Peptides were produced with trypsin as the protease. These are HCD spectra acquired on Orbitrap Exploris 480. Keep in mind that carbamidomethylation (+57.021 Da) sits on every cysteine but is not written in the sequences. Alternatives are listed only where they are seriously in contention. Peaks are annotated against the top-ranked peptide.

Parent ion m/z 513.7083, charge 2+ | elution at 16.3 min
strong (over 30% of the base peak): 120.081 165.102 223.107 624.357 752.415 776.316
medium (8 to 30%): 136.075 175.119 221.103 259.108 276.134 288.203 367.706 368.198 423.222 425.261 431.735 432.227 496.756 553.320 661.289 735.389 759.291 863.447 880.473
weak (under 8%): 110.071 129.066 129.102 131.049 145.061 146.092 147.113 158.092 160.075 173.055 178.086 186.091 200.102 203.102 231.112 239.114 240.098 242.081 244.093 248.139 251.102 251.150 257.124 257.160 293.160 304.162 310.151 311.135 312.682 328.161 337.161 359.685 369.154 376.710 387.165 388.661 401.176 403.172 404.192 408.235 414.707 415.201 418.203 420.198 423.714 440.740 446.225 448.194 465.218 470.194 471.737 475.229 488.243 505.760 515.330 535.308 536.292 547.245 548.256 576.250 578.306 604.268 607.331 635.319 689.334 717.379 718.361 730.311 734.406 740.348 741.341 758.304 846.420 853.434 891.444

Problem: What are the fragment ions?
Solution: 175.12 is y1 +R; 304.16 is y2 +E; 418.20 is y3 +N; 547.25 is y4 +E; 604.27 is y5 +G; 661.29 is y6 +G; 776.32 is y7 +D; 388.66 is y7^2; 470.19 is y8^2 +Y; 251.10 is b2 +SY; 158.09 is y1-17; 401.18 is y3-17; 758.30 is y7-18; 759.29 is y7-17; 223.11 is a2; 244.09 is internal GGE; 136.08 is imm(Y)

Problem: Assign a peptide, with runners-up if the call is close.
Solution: SYDGGENER (confidence 99%)

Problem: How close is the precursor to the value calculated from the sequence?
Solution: Using the theoretical m/z of 513.7098, one obtains an error of -2.9 ppm.